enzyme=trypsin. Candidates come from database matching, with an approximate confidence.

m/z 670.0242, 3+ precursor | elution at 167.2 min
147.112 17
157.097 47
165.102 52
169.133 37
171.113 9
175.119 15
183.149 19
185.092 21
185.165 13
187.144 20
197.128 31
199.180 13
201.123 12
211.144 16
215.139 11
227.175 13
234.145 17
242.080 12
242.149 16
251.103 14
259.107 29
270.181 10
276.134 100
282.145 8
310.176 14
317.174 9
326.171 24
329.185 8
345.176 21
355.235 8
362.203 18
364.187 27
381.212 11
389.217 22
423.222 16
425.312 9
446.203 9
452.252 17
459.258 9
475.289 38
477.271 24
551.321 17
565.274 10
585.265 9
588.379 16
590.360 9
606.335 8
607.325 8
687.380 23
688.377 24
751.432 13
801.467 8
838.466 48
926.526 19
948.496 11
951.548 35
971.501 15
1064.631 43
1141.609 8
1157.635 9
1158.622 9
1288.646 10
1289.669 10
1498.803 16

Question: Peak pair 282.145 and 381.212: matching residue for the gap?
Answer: The spacing comes out at 99.067. That corresponds to valine (V), residue mass 99.068.

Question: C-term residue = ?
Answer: Lysine, symbol K.

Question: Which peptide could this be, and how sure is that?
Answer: SPPVEPIMNELLHVAAYK (confidence 99%)

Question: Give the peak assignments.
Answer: y1 = 147.112 | a2 = 157.097 | b2 = 185.092 | internal VAA = 242.149 | b3 = 282.145 | y2 = 310.176 | internal PVE = 326.171 | y3-NH3 = 364.187 | b4 = 381.212 | internal PPVE = 423.222 | y4 = 452.252 | y5 = 551.321 | y6 = 688.377 | y7 = 801.467 | y10 = 1157.635 | y11 = 1288.646 | y13 = 1498.803

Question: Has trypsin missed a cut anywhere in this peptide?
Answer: Zero.

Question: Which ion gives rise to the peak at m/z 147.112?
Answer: For m/z 147.112, the assignment is y1: the last residue (K), charge 1+.

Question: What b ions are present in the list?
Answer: b2, b3 and b4.

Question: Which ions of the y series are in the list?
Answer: y1, y2, y4, y5, y6, y7, y10, y11 and y13.